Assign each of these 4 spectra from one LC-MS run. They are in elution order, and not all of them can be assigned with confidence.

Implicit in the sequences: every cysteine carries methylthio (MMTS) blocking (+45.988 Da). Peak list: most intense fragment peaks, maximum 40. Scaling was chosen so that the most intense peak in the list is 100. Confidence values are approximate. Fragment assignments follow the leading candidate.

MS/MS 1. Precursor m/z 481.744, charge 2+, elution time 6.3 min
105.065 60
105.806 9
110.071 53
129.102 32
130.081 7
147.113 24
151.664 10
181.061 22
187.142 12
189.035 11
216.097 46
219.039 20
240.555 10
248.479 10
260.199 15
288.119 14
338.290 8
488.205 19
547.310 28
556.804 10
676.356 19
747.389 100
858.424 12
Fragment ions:
129.102  y1-H2O
147.113  y1
216.097  b2
260.199  y2
288.119  internal-ETG
547.310  y5
676.356  y6
747.389  y7
858.424  y8-NH3
Sequence: SQAETGEIK (95%)

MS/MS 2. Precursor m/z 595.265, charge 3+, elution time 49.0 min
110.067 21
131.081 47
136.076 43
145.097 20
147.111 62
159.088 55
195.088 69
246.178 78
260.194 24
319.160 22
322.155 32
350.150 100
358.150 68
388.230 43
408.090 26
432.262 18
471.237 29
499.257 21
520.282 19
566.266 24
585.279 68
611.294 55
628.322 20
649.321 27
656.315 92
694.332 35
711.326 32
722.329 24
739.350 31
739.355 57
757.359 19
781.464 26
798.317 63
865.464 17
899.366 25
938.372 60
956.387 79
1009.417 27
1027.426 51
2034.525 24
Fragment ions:
136.076  immonium Y
147.111  y1
195.088  b2
260.194  y2
358.150  b3
408.090  internal-CEE
471.237  b4
520.282  y4
585.279  b5
628.322  a6
649.321  y5
656.315  b6
739.350  b7-H2O
757.359  b7
798.317  y6
899.366  y7
938.372  y8-H2O
956.387  y8
1009.417  y9-H2O
1027.426  y9
Sequence: GHYLNATAGTCEEMIK (50%); alternatively GHYLNATAGTCEEMLK (50%)

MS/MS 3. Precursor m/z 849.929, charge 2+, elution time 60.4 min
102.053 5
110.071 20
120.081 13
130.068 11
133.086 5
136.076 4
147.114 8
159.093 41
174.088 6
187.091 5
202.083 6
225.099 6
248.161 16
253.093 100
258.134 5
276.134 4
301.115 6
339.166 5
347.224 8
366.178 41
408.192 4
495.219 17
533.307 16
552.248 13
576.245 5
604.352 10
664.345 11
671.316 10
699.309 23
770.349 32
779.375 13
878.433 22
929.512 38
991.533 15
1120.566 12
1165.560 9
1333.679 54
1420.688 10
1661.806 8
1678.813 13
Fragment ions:
110.071  immonium H
120.081  immonium F
147.114  y1
159.093  immonium W
225.099  a2
248.161  y2
253.093  b2
276.134  internal-GFA
347.224  y3
366.178  b3
495.219  b4
533.307  y4
552.248  b5
604.352  y5
671.316  a6
699.309  b6
770.349  b7
929.512  y8
1333.679  y12
Sequence: DHIEGFAPEVAWVTK (99%)

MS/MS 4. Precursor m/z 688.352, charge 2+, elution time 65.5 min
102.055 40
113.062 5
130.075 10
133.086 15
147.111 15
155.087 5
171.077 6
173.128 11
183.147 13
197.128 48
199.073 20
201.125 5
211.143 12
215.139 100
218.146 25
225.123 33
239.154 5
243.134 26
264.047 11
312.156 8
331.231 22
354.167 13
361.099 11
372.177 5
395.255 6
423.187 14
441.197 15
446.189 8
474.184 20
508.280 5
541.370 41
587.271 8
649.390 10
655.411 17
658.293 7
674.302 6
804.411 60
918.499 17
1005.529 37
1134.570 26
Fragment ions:
102.055  a1
147.111  y1
183.147  internal-PI-CO
201.125  y2-NH3
211.143  internal-PI
215.139  a2
218.146  y2
225.123  b2-H2O
243.134  b2
264.047  internal-CN
331.231  y3
354.167  b3-H2O
361.099  internal-CNP
372.177  b3
441.197  b4-H2O
474.184  internal-ICNP
541.370  y5
655.411  y6
804.411  y7
Sequence: ELESICNPIIAK (99%)

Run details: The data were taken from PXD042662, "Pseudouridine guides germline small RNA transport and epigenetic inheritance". Sample origin: Arabidopsis thaliana. Anti-GFP magnetic bead co-IP from GFP-NHP2 or Col-0 tissue; in-solution trypsin digestion (TCEP, MMTS); Evosep One 88 min gradient on C18 column; Orbitrap Exploris 480, positive mode DDA, HCD. Sample conditions: extract: anti-GFP immunoprecipitation. Digestion protease: trypsin. These spectra were measured on Orbitrap Exploris 480.